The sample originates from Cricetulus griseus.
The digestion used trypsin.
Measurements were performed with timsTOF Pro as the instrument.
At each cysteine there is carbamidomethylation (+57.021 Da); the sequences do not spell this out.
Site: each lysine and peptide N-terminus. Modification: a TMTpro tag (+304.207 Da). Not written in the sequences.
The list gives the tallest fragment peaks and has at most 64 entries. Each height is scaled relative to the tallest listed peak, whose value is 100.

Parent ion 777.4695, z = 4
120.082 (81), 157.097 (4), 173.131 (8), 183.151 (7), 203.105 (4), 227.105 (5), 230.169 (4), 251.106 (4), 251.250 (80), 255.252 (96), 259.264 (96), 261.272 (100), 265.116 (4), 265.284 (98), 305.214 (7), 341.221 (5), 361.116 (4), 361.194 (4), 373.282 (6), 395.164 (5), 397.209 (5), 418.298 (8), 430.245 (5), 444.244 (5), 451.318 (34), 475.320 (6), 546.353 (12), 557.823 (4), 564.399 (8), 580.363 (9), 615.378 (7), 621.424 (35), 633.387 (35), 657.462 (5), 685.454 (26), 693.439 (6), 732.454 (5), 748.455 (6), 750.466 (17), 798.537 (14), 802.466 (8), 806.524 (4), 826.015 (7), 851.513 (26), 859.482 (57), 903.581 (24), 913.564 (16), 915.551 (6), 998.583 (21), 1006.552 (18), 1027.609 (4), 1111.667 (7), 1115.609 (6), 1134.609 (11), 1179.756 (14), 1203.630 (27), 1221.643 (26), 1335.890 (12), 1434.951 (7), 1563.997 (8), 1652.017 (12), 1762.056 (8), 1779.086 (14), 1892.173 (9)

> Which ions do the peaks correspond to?
y1 +K at 451.318; y2 +E at 580.363; y3 +L at 693.439; y4 +I at 806.524; y5 +P at 903.581; y6 +K at 1335.890; y7 +V at 1434.951; y8 +E at 1563.997; y9²⁺ +S at 826.015; y10 +Q at 1779.086; y11 +L at 1892.173; b1 +I at 418.298; b2 +G at 475.320; b4 +PI at 685.454; b5 +L at 798.537; b6 +D at 913.564; b7 +N at 1027.609; y10-NH3 at 1762.056; a4 at 657.462; intact tag at 305.214

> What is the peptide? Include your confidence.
{"IGPILDNSTLQSEVKPILEK": 0.99}
Probably mixed in: LQSPEFQSLFTEGLK, charge 3, m/z 778.10; its peaks: b2 at 546.353; y2 at 564.399; y3 at 621.424; b3 at 633.387; y4 at 750.466; y5 at 851.513; b5 at 859.482; y6 at 998.583; b6 at 1006.552; y7 at 1111.667; b7 at 1134.609; b8 at 1221.643